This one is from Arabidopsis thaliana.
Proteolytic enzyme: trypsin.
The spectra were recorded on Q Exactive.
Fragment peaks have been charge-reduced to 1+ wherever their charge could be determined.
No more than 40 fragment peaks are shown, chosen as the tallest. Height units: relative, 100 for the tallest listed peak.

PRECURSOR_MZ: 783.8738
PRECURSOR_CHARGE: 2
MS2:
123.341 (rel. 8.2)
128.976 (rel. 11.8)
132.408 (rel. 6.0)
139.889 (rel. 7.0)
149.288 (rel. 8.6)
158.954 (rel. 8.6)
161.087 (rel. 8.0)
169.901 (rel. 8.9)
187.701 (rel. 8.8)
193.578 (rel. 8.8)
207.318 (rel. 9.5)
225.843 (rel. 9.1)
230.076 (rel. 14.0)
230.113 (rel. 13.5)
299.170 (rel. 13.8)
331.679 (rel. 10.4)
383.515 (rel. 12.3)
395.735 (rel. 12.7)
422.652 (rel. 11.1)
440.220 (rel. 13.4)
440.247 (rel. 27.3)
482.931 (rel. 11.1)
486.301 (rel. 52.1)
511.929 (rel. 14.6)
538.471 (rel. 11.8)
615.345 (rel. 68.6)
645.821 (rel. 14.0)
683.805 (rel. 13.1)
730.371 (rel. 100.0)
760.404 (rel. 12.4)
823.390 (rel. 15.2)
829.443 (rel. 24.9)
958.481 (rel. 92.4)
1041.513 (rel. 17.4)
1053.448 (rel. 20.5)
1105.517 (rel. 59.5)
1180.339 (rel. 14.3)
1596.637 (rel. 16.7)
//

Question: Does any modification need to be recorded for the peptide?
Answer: Yes - oxidation on M5.

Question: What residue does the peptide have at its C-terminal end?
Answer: R, that is, arginine.

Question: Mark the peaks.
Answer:
- 486.301: y4
- 615.345: y5
- 730.371: y6
- 829.443: y7
- 958.481: y8
- 1105.517: y9
- 299.170: b3
- 1041.513: y9-CH4SO

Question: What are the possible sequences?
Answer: LANYM[+15.9949]EVDEPTLR
Certainty: high, 99%
Other contenders: none close

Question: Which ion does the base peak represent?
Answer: m/z 730.371 represents y6, namely the last 6 residues (DEPTLR), charge 1+.

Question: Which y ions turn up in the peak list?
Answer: y4, y5, y6, y7, y8 and y9.

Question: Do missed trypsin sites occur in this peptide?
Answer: Missed sites: 0.

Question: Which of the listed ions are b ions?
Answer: b3.